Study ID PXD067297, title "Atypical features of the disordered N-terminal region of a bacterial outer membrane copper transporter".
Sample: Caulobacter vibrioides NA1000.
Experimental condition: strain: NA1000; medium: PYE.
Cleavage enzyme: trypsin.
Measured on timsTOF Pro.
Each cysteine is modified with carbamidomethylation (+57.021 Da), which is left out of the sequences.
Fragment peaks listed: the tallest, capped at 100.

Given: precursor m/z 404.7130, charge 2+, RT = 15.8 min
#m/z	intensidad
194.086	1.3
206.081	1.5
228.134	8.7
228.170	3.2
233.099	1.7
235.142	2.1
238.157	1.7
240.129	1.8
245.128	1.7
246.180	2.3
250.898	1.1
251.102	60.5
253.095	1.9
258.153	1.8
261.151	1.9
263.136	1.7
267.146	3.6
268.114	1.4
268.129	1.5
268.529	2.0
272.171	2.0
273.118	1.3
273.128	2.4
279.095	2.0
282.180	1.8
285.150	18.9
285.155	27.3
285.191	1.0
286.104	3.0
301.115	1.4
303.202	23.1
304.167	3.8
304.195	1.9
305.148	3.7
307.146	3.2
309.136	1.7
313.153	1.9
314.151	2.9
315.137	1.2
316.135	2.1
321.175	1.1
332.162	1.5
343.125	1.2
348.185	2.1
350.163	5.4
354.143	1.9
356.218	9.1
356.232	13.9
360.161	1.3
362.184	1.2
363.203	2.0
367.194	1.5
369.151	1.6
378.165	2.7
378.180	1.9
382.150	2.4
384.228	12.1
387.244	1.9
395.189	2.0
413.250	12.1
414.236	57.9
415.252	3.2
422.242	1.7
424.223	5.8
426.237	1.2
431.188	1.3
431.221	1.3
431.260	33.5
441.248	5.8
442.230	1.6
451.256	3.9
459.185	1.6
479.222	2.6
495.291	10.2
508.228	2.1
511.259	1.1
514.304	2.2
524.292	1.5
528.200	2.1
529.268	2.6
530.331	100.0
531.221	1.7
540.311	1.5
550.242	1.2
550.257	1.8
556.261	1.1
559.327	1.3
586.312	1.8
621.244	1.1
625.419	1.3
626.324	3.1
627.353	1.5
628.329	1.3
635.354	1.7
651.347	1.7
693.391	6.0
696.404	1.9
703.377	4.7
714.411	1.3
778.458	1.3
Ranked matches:
* DYVQGVK | very strong, 99%
PTMs: none | Monoisotopic mass: 807.4127 Da | Precursor mass error: -1.5 ppm | Matched intensity: 60% | Backbone bonds with an ion: 5 of 6 | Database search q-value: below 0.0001 | Protein: Citrate synthase (CCNA_01983, A0A0H3C985)
Peak annotations: {"530.33": "y_5", "251.10": "a_2", "414.24": "y_4-NH3", "431.26": "y_4", "285.16": "int VQG", "303.20": "y_3", "413.25": "y_4-H2O", "228.13": "int VQ", "693.39": "y_6", "228.17": "y_2-H2O", "378.17": "b_3", "246.18": "y_2", "235.14": "int YV-CO", "279.10": "b_2", "263.14": "int YV", "285.19": "y_3-H2O"}